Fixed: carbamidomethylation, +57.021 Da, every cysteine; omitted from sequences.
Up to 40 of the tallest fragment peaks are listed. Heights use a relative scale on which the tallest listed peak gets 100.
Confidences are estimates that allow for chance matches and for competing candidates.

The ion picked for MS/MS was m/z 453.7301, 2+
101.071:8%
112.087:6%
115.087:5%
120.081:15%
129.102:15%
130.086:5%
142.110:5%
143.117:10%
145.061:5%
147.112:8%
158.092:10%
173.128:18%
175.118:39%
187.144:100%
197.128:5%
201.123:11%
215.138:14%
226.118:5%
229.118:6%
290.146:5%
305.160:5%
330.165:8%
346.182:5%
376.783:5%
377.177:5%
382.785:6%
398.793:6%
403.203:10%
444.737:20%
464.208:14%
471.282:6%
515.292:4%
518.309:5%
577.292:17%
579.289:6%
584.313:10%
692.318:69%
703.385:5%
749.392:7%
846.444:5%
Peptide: TIDLSSN[Deamidated]R (99%)
Molecular formula: C36H63N11O16
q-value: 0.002
Source protein: Leucine-rich repeat-containing protein 3 (lrrc3, A0A2B4SIJ0)
Protein positions: 135-142
Observed mass: 905.446 Da
Peak annotations: 175.118 y1, 290.146 y2, 377.177 y3, 464.208 y4, 577.292 y5, 692.318 y6, 403.203 y7^2, 215.138 b2, 330.165 b3, 158.092 y1-NH3, 197.128 b2-H2O, 187.144 a2, 173.128 int(LS-CO), 201.123 int(LS), 229.118 int(ID), 112.087 immonium R-NH3

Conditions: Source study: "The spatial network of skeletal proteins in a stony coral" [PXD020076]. Sampled organism(s): Stylophora pistillata. The protease here was trypsin. The mass spectrometer was Q Exactive HF.